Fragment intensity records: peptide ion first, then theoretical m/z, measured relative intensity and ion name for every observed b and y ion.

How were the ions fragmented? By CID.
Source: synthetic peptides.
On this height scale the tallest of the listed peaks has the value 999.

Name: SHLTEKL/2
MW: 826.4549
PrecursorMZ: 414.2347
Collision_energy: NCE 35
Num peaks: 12
132.102 100 y1
225.098 909 b2
260.197 130 y2
338.182 400 b3
348.687 140 b6++
370.719 340 y6++
389.239 60 y3
439.230 90 b4
490.287 390 y4
568.273 400 b5
603.371 999 y5
696.367 200 b6

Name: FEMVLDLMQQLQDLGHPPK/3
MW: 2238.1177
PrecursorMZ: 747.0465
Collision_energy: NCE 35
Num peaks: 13
277.118 130 b2
341.218 30 y3
408.159 60 b3
507.227 40 b4
620.311 30 b5
630.838 20 y11++
696.359 60 y12++
735.338 50 b6
810.414 260 y14++
866.956 589 y15++
916.490 340 y16++
982.011 999 y17++
1046.532 50 y18++

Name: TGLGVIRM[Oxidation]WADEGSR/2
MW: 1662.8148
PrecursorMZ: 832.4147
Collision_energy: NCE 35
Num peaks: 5
319.172 200 y3
448.215 999 y4
697.436 100 b7
1216.614 599 b11
1345.657 100 b12

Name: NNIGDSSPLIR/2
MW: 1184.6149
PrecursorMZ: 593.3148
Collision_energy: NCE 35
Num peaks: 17
175.119 10 y1
229.093 200 b2
288.203 20 y2
342.177 380 b3
399.199 30 b4
479.272 40 y9++
498.340 160 y4
514.226 60 b5
536.293 20 y10++
585.372 160 y5
601.258 10 b6
672.404 160 y6
688.290 30 b7
787.431 120 y7
844.452 999 y8
957.536 240 y9
1011.511 30 b10

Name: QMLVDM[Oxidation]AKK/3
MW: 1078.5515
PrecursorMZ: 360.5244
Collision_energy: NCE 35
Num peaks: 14
147.113 40 y1
247.144 380 y4++
260.106 40 b2
275.208 30 y2
304.657 999 y5++
346.245 100 y3
354.191 280 y6++
373.190 10 b3
410.733 839 y7++
467.230 130 b8++
476.254 80 y8++
493.280 20 y4
587.286 20 b5
608.307 40 y5

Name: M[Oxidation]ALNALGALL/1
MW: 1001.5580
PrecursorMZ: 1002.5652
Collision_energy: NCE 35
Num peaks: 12
332.164 20 b3
446.207 10 b4
486.329 30 y5
517.244 70 b5
557.366 20 y6
630.328 180 b6
671.409 70 y7
687.349 90 b7
758.387 320 b8
784.493 100 y8
855.530 70 y9
871.471 999 b9

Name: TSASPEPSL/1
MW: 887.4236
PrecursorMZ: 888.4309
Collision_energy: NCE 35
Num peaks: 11
316.187 529 y3
347.156 70 b4
444.209 20 b5
445.229 20 y4
542.282 999 y5
573.251 589 b6
629.314 320 y6
670.304 20 b7
700.351 130 y7
757.336 160 b8
787.383 10 y8

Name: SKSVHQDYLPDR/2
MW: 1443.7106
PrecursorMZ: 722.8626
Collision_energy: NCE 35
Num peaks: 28
216.134 40 b2
290.146 20 y2
303.166 30 b3
334.180 30 b6++
387.199 649 y3
389.690 20 y6++
402.235 100 b4
453.719 10 y7++
500.283 270 y4
522.249 460 y8++
529.767 20 b9++
539.294 400 b5
571.783 110 y9++
615.299 779 y10++
635.807 20 b11++
663.346 999 y5
667.352 210 b6
679.347 110 y11++
778.373 480 y6
782.379 649 b7
906.432 719 y7
945.442 180 b8
1043.490 899 y8
1058.526 659 b9
1142.559 190 y9
1155.579 10 b10
1229.591 290 y10
1270.606 360 b11

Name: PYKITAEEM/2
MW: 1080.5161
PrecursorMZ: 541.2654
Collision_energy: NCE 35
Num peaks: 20
261.123 669 b2
279.101 210 y2
302.179 50 b5++
337.697 20 b6++
389.218 230 b3
402.219 90 b7++
408.144 80 y3
411.207 10 y7++
466.740 999 b8++
479.181 140 y4
492.739 30 y8++
502.302 290 b4
580.228 120 y5
603.350 280 b5
674.387 210 b6
693.312 160 y6
803.430 669 b7
821.407 480 y7
932.472 360 b8
984.471 180 y8